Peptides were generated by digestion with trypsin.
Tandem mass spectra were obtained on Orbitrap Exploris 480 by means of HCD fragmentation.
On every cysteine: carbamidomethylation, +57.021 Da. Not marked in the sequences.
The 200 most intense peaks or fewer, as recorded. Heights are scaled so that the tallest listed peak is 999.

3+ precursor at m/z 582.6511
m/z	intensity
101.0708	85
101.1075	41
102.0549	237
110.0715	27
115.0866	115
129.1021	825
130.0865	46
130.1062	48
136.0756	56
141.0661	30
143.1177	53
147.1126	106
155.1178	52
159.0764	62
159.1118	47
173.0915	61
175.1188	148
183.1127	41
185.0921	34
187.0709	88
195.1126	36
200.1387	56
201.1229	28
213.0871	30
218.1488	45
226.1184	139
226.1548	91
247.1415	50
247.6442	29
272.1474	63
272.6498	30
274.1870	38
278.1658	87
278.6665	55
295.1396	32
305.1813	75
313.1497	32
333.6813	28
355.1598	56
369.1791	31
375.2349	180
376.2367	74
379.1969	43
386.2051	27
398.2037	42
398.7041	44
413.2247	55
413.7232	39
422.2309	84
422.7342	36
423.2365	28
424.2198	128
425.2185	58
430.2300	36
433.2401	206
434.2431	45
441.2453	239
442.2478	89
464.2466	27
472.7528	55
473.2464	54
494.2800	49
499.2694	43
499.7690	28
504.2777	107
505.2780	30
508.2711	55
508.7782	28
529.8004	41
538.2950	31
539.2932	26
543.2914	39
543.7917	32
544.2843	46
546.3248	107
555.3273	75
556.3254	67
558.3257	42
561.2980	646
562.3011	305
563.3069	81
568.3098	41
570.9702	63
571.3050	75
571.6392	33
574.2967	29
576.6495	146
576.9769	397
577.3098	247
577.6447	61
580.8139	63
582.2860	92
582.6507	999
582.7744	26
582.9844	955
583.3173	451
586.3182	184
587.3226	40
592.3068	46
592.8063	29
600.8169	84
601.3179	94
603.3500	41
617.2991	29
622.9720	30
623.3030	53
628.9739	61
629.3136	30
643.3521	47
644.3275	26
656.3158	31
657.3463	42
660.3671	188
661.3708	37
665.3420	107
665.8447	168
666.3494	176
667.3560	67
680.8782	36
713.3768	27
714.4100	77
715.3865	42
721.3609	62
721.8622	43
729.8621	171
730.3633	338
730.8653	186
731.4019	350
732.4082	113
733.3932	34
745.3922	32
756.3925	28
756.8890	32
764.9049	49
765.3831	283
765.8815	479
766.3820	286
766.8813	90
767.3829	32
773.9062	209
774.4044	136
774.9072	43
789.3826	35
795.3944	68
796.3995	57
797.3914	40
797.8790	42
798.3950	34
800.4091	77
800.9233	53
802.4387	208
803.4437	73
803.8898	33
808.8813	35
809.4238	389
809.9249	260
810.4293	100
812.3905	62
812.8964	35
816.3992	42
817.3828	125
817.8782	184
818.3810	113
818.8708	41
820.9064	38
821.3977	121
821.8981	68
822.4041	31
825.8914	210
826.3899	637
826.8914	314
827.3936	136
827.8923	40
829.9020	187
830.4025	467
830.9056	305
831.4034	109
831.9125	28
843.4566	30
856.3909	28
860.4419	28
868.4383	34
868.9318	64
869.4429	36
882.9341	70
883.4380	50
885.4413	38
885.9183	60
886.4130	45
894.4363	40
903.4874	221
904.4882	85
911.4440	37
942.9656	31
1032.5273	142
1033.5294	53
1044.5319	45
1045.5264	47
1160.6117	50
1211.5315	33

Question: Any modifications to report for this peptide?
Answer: No modification to report.

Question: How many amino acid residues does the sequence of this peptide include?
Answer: The peptide is 18 residues long.

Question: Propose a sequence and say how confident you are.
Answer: KAGESIKETAANIGASAK [secure, 99%]

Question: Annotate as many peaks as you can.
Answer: 101.11: a_1, 102.05: immonium E, 129.10: y_1-H2O, 130.09: y_1-NH3, 130.11: y_1-H2O isotope, 147.11: y_1, 183.11: b_2-NH3, 185.09: b_4-NH3^2, 200.14: b_2, 201.12: y_2-NH3, 218.15: y_2, 305.18: y_3, 369.18: b_4-NH3, 386.21: b_4, 413.22: b_8-H2O^2, 413.72: b_8-H2O^2 isotope, 422.23: b_8^2, 422.73: b_8^2 isotope, 423.24: b_8^2 2nd isotope, 430.23: int(KETA), 433.24: y_5, 434.24: y_5 isotope, 464.25: b_9-NH3^2, 472.75: b_9^2, 499.27: b_10-H2O^2, 499.77: b_10-H2O^2 isotope, 508.27: b_10^2, 546.32: y_6, 558.33: a_6, 568.31: b_6-H2O, 576.65: precursor-H2O^3, 576.98: precursor-NH3^3, 577.31: precursor-NH3^3 isotope, 577.64: precursor-NH3^3 2nd isotope, 580.81: y_12^2, 582.65: precursor^3, 582.98: precursor^3 isotope, 583.32: precursor^3 2nd isotope, 586.32: b_6, 587.32: b_6 isotope, 592.31: b_12-NH3^2, 592.81: b_12-NH3^2 isotope, 600.82: b_12^2, 601.32: b_12^2 isotope, 657.35: b_13^2, 660.37: y_7, 661.37: y_7 isotope, 680.88: y_14^2, 714.41: b_7, 731.40: y_8, 732.41: y_8 isotope, 745.39: y_15^2, 756.39: b_16-NH3^2, 756.89: b_16-NH3^2 isotope, 764.90: b_16^2, 765.38: y_16-NH3^2, 765.88: y_16-NH3^2 isotope, 766.38: y_16-NH3^2 2nd isotope, 766.88: y_16-NH3^2 3rd isotope, 773.91: y_16^2, 774.40: y_16^2 isotope, 774.91: y_16^2 2nd isotope, 800.41: b_17^2, 802.44: y_9, 803.44: y_9 isotope, 809.42: y_17^2, 809.92: y_17^2 isotope, 810.43: y_17^2 2nd isotope, 843.46: b_8, 903.49: y_10, 904.49: y_10 isotope, 1032.53: y_11, 1033.53: y_11 isotope, 1160.61: y_12
Probably co-isolated: KPSQPQEAEERPSEGIGETVR (4+, m/z 581.79): 175.12: y_1, 226.15: b_2, 274.19: y_2, 375.23: y_3, 441.25: b_4, 504.28: y_4, 538.30: b_5, 561.30: y_5, 795.39: b_7, 860.44: y_8, 1044.53: y_10